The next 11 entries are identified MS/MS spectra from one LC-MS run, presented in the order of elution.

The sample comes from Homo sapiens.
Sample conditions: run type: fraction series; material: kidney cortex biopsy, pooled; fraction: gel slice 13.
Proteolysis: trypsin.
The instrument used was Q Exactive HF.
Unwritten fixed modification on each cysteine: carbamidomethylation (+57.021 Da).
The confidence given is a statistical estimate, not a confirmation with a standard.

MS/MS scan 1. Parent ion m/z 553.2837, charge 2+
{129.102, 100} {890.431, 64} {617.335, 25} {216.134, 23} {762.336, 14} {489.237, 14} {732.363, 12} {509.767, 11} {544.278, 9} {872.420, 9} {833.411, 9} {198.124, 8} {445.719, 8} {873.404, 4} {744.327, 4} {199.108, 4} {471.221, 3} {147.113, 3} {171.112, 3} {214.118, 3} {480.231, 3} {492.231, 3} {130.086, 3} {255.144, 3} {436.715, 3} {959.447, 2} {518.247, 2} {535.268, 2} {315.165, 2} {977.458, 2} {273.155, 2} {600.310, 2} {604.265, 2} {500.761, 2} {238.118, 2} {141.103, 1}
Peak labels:
- 147.113: y1+
- 617.335: y6+
- 732.363: y7+
- 833.411: y8+
- 890.431: y9+
- 445.719: y9++
- 509.767: y10++
- 216.134: b2+
- 273.155: b3+
- 959.447: b10+
- 480.231: b10++
- 129.102: y1-H2O+
- 130.086: y1-NH3+
- 600.310: y6-NH3+
- 872.420: y9-H2O+
- 873.404: y9-NH3+
- 436.715: y9-H2O++
- 500.761: y10-H2O++
- 198.124: b2-H2O+
- 199.108: b2-NH3+
- 255.144: b3-H2O+
- 471.221: b5-H2O+
- 544.278: parent-H2O++
Match: SKGTDGGRAEK
Estimated probability: 0.99
Not ruled out: nothing close
Elemental formula: C43H76N16O18
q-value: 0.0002
Taxon: Homo sapiens
Stretches of unproven order: G6-E10

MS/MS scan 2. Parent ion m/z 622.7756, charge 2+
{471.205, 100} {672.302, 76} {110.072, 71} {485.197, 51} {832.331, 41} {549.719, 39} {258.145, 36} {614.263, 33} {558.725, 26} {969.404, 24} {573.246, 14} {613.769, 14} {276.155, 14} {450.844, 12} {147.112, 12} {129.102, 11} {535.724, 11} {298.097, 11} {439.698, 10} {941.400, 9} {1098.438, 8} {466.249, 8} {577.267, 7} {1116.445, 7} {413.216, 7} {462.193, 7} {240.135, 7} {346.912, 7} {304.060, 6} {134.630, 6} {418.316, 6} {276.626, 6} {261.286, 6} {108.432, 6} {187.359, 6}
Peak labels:
- 147.112: y1+
- 276.155: y2+
- 413.216: y3+
- 573.246: y4+
- 672.302: b7+
- 832.331: b8+
- 969.404: b9+
- 485.197: b9++
- 1098.438: b10+
- 549.719: b10++
- 129.102: y1-H2O+
- 258.145: y2-H2O+
- 941.400: a9+
- 613.769: parent-H2O++
- 614.263: parent-NH3++
- 298.097: int CH
- 110.072: imm H
Match: AGGSRQDCHEK
Estimated probability: 0.90
Not ruled out: nothing close
Elemental formula: C47H77N19O19S
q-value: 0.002
Taxon: Homo sapiens
Stretches of unproven order: A1-D7

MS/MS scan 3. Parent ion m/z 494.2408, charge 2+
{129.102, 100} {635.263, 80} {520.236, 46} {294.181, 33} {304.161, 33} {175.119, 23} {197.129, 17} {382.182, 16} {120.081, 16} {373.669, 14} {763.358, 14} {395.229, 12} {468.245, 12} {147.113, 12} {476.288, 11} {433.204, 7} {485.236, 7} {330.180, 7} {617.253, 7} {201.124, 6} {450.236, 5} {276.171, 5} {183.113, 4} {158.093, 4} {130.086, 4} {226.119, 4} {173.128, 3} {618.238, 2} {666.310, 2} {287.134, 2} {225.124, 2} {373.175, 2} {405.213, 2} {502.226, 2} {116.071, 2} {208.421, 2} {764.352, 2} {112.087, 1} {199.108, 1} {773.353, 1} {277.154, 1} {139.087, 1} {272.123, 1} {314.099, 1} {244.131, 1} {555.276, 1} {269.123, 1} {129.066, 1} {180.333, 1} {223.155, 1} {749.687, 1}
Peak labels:
- 175.119: y1+
- 304.161: y2+
- 433.204: y3+
- 520.236: y4+
- 635.263: y5+
- 763.358: y6+
- 382.182: y6++
- 225.124: b2+
- 468.245: b4+
- 555.276: b5+
- 158.093: y1-NH3+
- 287.134: y2-NH3+
- 502.226: y4-H2O+
- 617.253: y5-H2O+
- 618.238: y5-NH3+
- 373.175: y6-H2O++
- 373.669: y6-NH3++
- 450.236: b4-H2O+
- 666.310: b6-H2O+
- 197.129: a2+
- 485.236: parent-H2O++
- 244.131: int KD
- 112.087: imm R-NH3
Match: [Gln->pyro-Glu]-QLKDSEER
Estimated probability: 0.99
Not ruled out: nothing close
Elemental formula: C40H66N12O17
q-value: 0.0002
Taxon: Homo sapiens
Stretches of unproven order: Q1-L2

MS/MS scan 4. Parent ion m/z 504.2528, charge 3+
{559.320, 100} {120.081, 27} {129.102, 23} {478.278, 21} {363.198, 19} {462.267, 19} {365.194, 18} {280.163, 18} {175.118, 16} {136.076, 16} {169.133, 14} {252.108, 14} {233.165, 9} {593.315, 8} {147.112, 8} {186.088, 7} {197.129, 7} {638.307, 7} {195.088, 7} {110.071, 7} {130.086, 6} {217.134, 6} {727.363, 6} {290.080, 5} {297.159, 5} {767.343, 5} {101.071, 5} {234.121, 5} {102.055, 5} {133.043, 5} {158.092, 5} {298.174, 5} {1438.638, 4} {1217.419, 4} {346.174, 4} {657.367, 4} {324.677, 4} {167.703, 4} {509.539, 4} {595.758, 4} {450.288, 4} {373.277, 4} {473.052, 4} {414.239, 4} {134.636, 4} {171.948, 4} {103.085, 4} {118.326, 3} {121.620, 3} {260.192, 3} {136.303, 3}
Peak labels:
- 175.118: y1+
- 363.198: y3+
- 462.267: y4+
- 559.320: y5+
- 280.163: y5++
- 727.363: y13++
- 195.088: b2+
- 252.108: b3+
- 365.194: b4+
- 478.278: b5+
- 638.307: b6+
- 767.343: b7+
- 158.092: y1-NH3+
- 346.174: y3-NH3+
- 169.133: int PV-CO
- 186.088: int GQ
- 197.129: int PV
- 290.080: int CE
- 298.174: int PVT
- 101.071: imm Q
- 102.055: imm E
- 110.071: imm H
- 133.043: imm C(cam)
Match: GHGLICEGQPVTSR
Estimated probability: 0.99
Not ruled out: nothing close
Elemental formula: C62H103N21O21S
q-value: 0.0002
Taxon: Homo sapiens
Stretches of unproven order: G8-Q9, T12-S13

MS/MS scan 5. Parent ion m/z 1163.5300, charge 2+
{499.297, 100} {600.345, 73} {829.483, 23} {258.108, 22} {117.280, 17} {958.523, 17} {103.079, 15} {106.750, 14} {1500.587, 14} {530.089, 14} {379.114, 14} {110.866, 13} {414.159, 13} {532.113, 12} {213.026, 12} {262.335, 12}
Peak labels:
- 499.297: y4+
- 600.345: y5+
- 829.483: y7+
- 958.523: y8+
- 258.108: b3+
- 414.159: b5-H2O+
Match: [Acetyl]-SGASSSEQNNNSYETKTPNLR
Estimated probability: 0.90
Not ruled out: nothing close
Elemental formula: C93H148N30O40
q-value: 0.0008
Taxon: Homo sapiens
Stretches of unproven order: S1-A3, S4-Y13, T15-K16, P18-R21

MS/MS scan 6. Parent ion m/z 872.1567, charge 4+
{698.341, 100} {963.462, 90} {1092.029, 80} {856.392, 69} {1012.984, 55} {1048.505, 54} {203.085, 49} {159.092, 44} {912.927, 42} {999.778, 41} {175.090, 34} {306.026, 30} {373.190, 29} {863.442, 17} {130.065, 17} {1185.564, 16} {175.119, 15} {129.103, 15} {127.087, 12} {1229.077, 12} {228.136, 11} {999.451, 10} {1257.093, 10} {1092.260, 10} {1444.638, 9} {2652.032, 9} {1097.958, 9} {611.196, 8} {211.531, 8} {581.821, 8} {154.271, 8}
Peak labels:
- 175.119: y1+
- 698.341: y11++
- 856.392: y14++
- 912.927: y15++
- 963.462: y16++
- 1012.984: y17++
- 1048.505: y18++
- 1092.029: y19++
- 1257.093: y22++
- 203.085: b2+
- 373.190: b4+
- 175.090: a2+
- 228.136: int VQ
- 159.092: imm W
Match: AMLGVQEEDGSWSAVTLSNDHNAQNERELER
Estimated probability: 0.90
Not ruled out: nothing close
Elemental formula: C143H225N45O55S
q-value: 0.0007
Taxon: Homo sapiens
Stretches of unproven order: A1-M2, L3-G4, V5-D9, G10-W12, S18-D20, H21-E30

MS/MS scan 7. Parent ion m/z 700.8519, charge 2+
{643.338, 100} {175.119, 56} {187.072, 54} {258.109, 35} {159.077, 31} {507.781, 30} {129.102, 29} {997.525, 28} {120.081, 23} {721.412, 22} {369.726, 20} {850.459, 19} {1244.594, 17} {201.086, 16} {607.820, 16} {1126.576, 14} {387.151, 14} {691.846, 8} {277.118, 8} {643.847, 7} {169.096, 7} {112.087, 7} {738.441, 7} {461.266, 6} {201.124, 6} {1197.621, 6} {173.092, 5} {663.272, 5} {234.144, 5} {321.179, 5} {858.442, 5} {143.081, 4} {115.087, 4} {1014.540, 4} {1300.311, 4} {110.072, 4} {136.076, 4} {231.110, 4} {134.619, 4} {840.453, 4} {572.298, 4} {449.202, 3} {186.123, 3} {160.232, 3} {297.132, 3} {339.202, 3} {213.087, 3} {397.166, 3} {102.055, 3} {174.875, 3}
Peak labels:
- 175.119: y1+
- 738.441: y5+
- 369.726: y5++
- 507.781: y7++
- 572.298: y8++
- 607.820: y9++
- 643.338: y10++
- 187.072: b2+
- 258.109: b3+
- 387.151: b4+
- 461.266: y3-NH3+
- 721.412: y5-NH3+
- 850.459: y6-NH3+
- 997.525: y7-NH3+
- 1126.576: y8-NH3+
- 159.077: a2+
- 691.846: parent-H2O++
- 115.087: int AA-CO
- 143.081: int AA
- 173.092: int AE-CO
- 201.086: int AE
- 277.118: int EF
- 102.055: imm E
- 112.087: imm R-NH3
- 120.081: imm F
Match: DAAEFELFFRR
Estimated probability: 0.99
Not ruled out: nothing close
Elemental formula: C65H93N17O18
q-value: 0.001
Taxon: Homo sapiens
Stretches of unproven order: F5-E6, L7-R10

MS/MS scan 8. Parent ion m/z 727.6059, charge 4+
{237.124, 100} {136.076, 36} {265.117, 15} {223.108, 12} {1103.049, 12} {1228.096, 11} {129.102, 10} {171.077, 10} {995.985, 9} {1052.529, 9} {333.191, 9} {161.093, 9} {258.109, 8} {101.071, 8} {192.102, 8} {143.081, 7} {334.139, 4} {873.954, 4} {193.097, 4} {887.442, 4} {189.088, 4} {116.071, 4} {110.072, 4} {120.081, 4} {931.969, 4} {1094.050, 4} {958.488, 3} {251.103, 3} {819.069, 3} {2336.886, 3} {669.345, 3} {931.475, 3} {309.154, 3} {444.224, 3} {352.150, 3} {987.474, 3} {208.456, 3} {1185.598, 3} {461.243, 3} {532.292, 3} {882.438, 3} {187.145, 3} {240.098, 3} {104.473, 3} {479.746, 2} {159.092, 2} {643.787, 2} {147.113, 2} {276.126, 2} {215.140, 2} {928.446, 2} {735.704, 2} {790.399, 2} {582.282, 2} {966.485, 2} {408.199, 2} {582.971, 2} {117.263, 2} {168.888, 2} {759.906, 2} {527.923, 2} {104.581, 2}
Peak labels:
- 147.113: y1+
- 333.191: y2+
- 461.243: y3+
- 532.292: y4+
- 669.345: y5+
- 887.442: y7+
- 444.224: y7++
- 958.488: y8+
- 479.746: y8++
- 759.906: y12++
- 873.954: y14++
- 582.971: y14+++
- 931.475: y15++
- 995.985: y16++
- 1052.529: y17++
- 1103.049: y18++
- 735.704: y18+++
- 1228.096: y20++
- 819.069: y20+++
- 265.117: b2+
- 352.150: b3+
- 129.102: y1-H2O+
- 987.474: y16-NH3++
- 1094.050: y18-H2O++
- 334.139: b3-H2O+
- 237.124: a2+
- 161.093: int ST-CO
- 171.077: int ST-H2O
- 189.088: int ST
- 223.108: int YS-CO
- 251.103: int YS
- 408.199: int AHAQ
- 101.071: imm Q
- 110.072: imm H
- 120.081: imm F
- 136.076: imm Y
- 159.092: imm W
- 931.969: y15++ isotope
Match: TYSTSYTLEDLDREFKAFAHAQWK
Estimated probability: 0.99
Not ruled out: nothing close
Elemental formula: C133H191N33O41
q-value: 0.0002
Taxon: Homo sapiens
Stretches of unproven order: T1-Y2, S5-Y6, L11-D12, R13-K16, F18-A19

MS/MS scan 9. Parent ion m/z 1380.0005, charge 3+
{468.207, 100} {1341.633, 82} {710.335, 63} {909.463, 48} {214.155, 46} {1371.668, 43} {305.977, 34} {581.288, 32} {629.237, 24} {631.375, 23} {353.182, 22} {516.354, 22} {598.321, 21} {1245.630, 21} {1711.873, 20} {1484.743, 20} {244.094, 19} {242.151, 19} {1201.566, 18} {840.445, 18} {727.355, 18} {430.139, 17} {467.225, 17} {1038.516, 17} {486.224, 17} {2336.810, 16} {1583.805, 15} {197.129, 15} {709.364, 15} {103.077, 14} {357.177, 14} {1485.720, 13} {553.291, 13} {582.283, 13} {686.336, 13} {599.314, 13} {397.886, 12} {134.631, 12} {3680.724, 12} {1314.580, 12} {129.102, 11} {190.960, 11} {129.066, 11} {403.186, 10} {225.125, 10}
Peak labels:
- 516.354: y4+
- 631.375: y5+
- 909.463: y7+
- 1038.516: y8+
- 1201.566: y9+
- 1371.668: y11+
- 686.336: y11++
- 1484.743: y12+
- 1583.805: y13+
- 1711.873: y15+
- 1341.633: y25++
- 242.151: b2+
- 598.321: b5+
- 727.355: b6+
- 840.445: b7+
- 129.102: y1-H2O+
- 225.125: b2-NH3+
- 353.182: b3-NH3+
- 467.225: b4-H2O+
- 468.207: b4-NH3+
- 581.288: b5-NH3+
- 709.364: b6-H2O+
- 710.335: b6-NH3+
- 214.155: a2+
- 129.066: int GA
- 244.094: int QD
- 357.177: int IQD
- 430.139: int DPCG
Match: QIQDLELSSVEVDPCGDAQAAAEGAVLGLYEYDDLKQK
Estimated probability: 0.90
Not ruled out: nothing close
Elemental formula: C178H281N45O66S
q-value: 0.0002
Taxon: Homo sapiens
Stretches of unproven order: Q1-I2, Q3-L5, S8-D13, P14-E23, G24-A25, G28-L29, Y32-D33, L35-K38

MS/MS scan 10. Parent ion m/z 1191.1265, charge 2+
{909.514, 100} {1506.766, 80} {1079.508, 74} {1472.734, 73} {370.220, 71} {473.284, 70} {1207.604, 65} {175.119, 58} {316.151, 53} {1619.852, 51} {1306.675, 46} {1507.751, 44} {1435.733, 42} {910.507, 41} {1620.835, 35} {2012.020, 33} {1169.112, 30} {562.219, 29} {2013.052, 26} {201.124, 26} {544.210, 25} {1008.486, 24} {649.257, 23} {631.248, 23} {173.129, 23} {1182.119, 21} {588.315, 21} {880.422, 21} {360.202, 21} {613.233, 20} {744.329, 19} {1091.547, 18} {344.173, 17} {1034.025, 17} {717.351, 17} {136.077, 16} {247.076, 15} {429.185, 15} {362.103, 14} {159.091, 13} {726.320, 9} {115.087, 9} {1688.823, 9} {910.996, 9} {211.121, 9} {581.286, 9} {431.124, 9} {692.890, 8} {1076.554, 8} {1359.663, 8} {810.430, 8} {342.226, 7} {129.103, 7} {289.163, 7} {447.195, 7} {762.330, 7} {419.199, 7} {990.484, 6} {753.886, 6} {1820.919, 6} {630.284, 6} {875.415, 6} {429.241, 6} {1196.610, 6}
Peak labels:
- 175.119: y1+
- 581.286: y4+
- 1196.610: y10+
- 1359.663: y11+
- 1472.734: y12+
- 1688.823: y14+
- 2012.020: y17+
- 370.220: b4+
- 909.514: b9+
- 692.890: b13++
- 344.173: y2-NH3+
- 115.087: a2+
- 342.226: a4+
- 1182.119: parent-H2O++
- 136.077: imm Y
- 159.091: imm W
Match: AAARPLLTDLYQATMALGYWR
Estimated probability: 0.90
Not ruled out: nothing close
Elemental formula: C109H169N29O29S
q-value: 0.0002
Taxon: Homo sapiens
Stretches of unproven order: A1-R4, P5-L7, T8-D9, Q12-A13, T14-L17, G18-W20

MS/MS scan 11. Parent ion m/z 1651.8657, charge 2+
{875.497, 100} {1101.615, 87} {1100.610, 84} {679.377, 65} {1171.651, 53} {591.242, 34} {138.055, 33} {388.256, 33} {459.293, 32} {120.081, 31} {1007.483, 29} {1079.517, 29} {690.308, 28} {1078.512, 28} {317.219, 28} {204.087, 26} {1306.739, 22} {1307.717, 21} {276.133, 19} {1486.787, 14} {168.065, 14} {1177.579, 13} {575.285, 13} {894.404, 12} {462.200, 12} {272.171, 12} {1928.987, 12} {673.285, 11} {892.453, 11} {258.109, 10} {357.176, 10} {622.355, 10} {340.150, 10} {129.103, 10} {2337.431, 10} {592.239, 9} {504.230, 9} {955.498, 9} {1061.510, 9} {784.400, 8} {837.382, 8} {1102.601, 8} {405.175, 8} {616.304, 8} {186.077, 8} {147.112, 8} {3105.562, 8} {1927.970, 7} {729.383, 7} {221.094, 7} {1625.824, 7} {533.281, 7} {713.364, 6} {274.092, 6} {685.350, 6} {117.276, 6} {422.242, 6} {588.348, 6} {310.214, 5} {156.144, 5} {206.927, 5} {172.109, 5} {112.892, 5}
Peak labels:
- 147.112: y1+
- 317.219: y3+
- 388.256: y4+
- 459.293: y5+
- 622.355: y6+
- 679.377: y7+
- 875.497: y9+
- 1100.610: y11+
- 1171.651: y12+
- 1927.970: y20+
- 462.200: b4+
- 591.242: b5+
- 690.308: b6+
- 837.382: b7+
- 894.404: b8+
- 1007.483: b9+
- 1078.512: b10+
- 1177.579: b11+
- 129.103: y1-H2O+
- 955.498: y20-H2O++
- 673.285: b6-NH3+
- 221.094: int GY
- 258.109: int QE
- 276.133: int FQ
- 357.176: int QEV
- 405.175: int FQE
- 422.242: int PQPV
- 120.081: imm F
- 1079.517: b10+ isotope
- 1101.615: y11+ isotope
- 1928.987: y20+ isotope
Match: DAFQEVFGLAVVVGEAGQSNIAPQPVGYAAGLK
Estimated probability: 0.99
Not ruled out: nothing close
Elemental formula: C150H232N38O46
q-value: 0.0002
Taxon: Homo sapiens
Stretches of unproven order: D1-Q4, G14-I21, P23-Q24, P25-V26, G31-L32